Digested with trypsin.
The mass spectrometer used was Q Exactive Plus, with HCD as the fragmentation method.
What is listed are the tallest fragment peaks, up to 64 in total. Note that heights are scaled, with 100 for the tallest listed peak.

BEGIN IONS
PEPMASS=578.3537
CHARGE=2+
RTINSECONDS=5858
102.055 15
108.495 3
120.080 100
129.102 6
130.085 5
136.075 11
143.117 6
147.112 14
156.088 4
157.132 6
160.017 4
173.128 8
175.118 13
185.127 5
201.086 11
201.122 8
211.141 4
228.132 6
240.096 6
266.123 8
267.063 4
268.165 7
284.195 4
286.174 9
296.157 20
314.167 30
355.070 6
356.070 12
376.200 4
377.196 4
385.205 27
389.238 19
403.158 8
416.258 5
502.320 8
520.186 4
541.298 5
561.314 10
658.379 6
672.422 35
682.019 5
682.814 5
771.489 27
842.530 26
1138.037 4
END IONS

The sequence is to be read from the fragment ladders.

Precursor m/z 578.3537 at 2+ works out to 1154.693 Da neutral mass.

y series from the C-terminal end, starting value H2O + H+ (19.018):
y1 147.112: +128.094 = K
y3 389.238: +242.126 = tentatively E + L/I, or K + N, order unknown
y4 502.320: +113.082 = L/I
y6 672.422: +170.102 = tentatively A + V, or G + L/I, order unknown
y7 771.489: +99.067 = V
y8 842.530: +71.041 = A
Delta mass, final y ion to intact peptide (MH+): 313.17 = residues left unassigned

Starting from a proton (1.007), the b series reads from the N-terminus:
b2 201.086: +200.079 = tentatively A + E, order unknown
b3 314.167: +113.081 = L/I
b4 385.205: +71.038 = A
b ion 541.298: +156.093 = tentatively R, or G + V, order unknown

From b 541.298, y 672.422 and the neutral mass: 57.01 = G
From b 541.298, y 502.320 and the neutral mass: 113.09 = L/I

Result: [200.079]LAVGLL[242.126]K, incomplete where a mass is shown. Each L may be isoleucine.

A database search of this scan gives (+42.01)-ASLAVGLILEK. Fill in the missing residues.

200.079 = (+42.01)-AS (calculated 200.080)
242.126 = LE (calculated 242.127)
The whole peptide comes to 1154.691 Da, against 1154.693 measured.

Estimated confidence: 0.99
Identified fragments:
- imm E, 102.055
- y(1)-H2O, 129.102
- y(1)-NH3, 130.085
- y(1), 147.112
- internal LA-CO, 157.132
- internal SL-CO, 173.128
- internal LA, 185.127
- b(2), 201.086
- internal SL, 201.122
- internal AVG, 228.132
- internal LAV, 284.195
- a(3), 286.174
- b(3)-H2O, 296.157
- b(3), 314.167
- b(4), 385.205
- y(3), 389.238
- y(4), 502.320
- b(6), 541.298
- y(6), 672.422
- y(7), 771.489
- y(8), 842.530